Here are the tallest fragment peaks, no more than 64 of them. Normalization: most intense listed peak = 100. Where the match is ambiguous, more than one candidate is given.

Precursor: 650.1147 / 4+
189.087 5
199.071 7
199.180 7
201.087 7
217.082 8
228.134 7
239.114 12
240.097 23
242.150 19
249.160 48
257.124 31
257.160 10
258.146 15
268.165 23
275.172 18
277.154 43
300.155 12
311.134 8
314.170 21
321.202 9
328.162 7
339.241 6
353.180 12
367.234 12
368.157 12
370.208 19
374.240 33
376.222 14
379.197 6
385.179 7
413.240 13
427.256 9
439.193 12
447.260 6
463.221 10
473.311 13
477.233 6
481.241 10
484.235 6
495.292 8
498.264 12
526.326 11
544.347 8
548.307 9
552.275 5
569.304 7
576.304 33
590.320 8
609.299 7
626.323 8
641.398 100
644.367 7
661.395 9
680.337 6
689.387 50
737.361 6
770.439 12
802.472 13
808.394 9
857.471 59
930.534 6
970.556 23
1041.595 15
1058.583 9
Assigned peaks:
275.17,y2 +QK
374.24,y3 +V
473.31,y4 +V
544.35,y5 +A
641.40,y6 +P
321.20,y6++
770.44,y7 +E
857.47,y8 +S
970.56,y9 +L
1041.60,y10 +A
277.15,b2 +IY
376.22,b3 +V
447.26,b4 +A
576.30,b5 +E
689.39,b6 +L
802.47,b7 +I
930.53,b8 +Q
1058.58,b9 +Q
257.16,y2-H2O
258.15,y2-NH3
249.16,a2
548.31,a5
661.40,a6
189.09,int. SE-CO
199.07,int. SE-H2O
201.09,int. AE
217.08,int. SE
228.13,int. VQ
242.15,int. IQ
257.12,int. QQ
268.17,int. PAV
300.16,int. VAE
314.17,int. AEL
328.16,int. QQA
367.23,int. PAVV
370.21,int. IQQ
413.24,int. VAEL
427.26,int. AELI
463.22,int. YVAE
495.29,int. PAVVQ
498.26,int. QQLQ
ID: IYVAELIQQLQQQALSEPAVVQK isolated at M+1
Reliability: 85%
Not ruled out: none of these [15%]
Mods: none
Chemical formula: C117H194N30O36
Intensity explained: 80%
Bonds covered: 17 of 22
Protein: Large ribosomal subunit protein bL28m (MRPL28, Q13084)
Residues: 229-251
Measured neutral mass: 2596.430 Da (M+1 peak)

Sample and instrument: The material is from Homo sapiens. Sample details: material: cell line; strain: JHOS4. Digest: trypsin. The method of fragmentation was HCD.